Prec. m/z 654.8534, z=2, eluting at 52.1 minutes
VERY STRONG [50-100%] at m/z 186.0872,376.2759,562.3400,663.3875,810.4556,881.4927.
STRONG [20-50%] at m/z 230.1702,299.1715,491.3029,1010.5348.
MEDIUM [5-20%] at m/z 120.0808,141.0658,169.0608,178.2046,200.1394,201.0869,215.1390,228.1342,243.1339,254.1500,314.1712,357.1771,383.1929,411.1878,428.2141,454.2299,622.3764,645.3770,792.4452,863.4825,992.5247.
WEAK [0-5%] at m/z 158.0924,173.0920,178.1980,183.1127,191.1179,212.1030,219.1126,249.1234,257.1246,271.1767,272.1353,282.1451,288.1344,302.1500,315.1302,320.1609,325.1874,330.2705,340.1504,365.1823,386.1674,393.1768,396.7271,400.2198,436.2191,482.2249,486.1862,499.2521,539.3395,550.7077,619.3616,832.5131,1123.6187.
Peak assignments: {"663.3875": "y4", "376.2759": "y1", "810.4556": "y5", "186.0872": "b2", "562.3400": "y3", "881.4927": "y6", "491.3029": "y2", "230.1702": "cleaved tag", "1010.5348": "y7", "299.1715": "b3", "243.1339": "int(LE)", "169.0608": "b2-NH3", "120.0808": "immonium F", "314.1712": "int(LEA)", "411.1878": "b4-NH3", "992.5247": "y7-H2O", "428.2141": "b4", "792.4452": "y5-H2O", "228.1342": "int(NL)", "863.4825": "y6-H2O", "200.1394": "int(NL-CO)", "215.1390": "int(LE-CO)", "357.1771": "int(NLE)", "645.3770": "y4-H2O", "201.0869": "int(EA)", "302.1500": "int(AFT-H2O)", "191.1179": "int(AF-CO)", "482.2249": "b5-NH3", "249.1234": "int(FT)", "158.0924": "a2", "282.1451": "b3-NH3", "320.1609": "int(AFT)", "271.1767": "a3", "1123.6187": "y8", "219.1126": "int(AF)", "499.2521": "b5", "173.0920": "int(TA)", "400.2198": "a4", "396.7271": "y5-H2O++"}
Suggested sequence: ANLEAFTADK(tmt) (prob. 99%)
Elemental formula: C55[13C]4H94N13[15N]O19
Calculated mass: 1307.6924 Da
Mass error: -0.1 ppm
Intensity explained: 88%
Bonds covered: 8 of 9
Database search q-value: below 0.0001
Source protein: Kinesin-1 heavy chain (Kif5b, Q61768)

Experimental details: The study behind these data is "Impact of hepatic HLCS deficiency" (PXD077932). The sample is from Mus musculus. Sample details: run type: fraction series; material: liver; genotype: Hlcs floxed; time: 24 h fasted; tmt mix: eGFP-injected control and iCre-injected Hlcs liver knockout; fraction: 20. Enzyme used for proteolysis: trypsin. The spectra come from Orbitrap Fusion Lumos, and fragmentation was by HCD.